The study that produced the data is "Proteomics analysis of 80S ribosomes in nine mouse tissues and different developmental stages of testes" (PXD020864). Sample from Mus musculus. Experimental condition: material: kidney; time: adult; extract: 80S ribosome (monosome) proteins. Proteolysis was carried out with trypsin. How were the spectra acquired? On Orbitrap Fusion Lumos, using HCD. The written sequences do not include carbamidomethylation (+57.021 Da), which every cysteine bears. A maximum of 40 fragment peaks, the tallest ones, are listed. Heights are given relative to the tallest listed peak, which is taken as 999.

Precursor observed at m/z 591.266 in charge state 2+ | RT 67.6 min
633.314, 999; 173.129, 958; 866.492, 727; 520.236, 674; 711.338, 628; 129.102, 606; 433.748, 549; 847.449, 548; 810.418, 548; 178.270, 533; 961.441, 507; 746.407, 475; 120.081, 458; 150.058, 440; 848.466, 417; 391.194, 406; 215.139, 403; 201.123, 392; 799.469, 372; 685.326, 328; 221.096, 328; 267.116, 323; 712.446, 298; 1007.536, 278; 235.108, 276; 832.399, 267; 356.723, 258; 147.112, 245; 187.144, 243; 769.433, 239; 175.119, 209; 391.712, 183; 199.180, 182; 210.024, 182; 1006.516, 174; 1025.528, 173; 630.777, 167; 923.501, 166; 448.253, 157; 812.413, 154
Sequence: (+43.01)-QRIDEFEAM (confidence 0.40)
What each peak is:
- 150.058: y1
- 221.096: y2
- 685.326: b5
- 832.399: b6
- 961.441: b7
- 120.081: immonium F